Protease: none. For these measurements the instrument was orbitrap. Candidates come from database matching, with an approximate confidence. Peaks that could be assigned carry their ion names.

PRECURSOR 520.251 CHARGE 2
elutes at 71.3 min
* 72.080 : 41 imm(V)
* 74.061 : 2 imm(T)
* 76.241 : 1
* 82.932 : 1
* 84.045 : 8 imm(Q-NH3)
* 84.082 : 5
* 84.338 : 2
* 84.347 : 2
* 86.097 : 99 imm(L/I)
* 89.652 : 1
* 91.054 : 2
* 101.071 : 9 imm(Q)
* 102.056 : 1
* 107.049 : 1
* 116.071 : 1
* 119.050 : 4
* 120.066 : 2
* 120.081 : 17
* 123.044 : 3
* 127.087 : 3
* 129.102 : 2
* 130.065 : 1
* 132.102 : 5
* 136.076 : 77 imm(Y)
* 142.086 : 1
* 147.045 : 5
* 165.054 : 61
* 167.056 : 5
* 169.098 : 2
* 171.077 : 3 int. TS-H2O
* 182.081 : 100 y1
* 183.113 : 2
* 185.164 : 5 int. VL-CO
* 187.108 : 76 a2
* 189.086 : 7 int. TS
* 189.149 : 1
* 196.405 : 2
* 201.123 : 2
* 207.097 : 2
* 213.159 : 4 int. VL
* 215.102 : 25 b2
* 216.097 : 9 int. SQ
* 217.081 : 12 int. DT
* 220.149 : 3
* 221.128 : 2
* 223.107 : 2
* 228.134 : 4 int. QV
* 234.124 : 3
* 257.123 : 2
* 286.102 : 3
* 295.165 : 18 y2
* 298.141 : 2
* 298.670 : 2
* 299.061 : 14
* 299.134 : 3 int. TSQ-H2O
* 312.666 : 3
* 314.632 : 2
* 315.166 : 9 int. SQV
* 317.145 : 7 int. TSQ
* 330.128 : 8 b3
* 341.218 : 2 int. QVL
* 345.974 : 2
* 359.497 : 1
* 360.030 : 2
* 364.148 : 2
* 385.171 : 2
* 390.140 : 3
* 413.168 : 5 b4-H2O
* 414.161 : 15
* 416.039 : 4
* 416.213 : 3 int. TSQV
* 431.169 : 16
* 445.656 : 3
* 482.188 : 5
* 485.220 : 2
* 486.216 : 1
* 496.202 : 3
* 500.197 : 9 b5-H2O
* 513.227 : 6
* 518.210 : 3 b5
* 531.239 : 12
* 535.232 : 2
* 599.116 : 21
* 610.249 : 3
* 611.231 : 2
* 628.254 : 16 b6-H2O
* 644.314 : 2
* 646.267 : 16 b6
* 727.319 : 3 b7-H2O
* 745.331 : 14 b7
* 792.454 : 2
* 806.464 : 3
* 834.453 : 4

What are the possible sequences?
DVDTSQVLY
P(correct): 99%
Also possible: n/a

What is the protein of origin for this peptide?
Catenin beta-1 (CTNNB1, P35222), residues 56 to 64.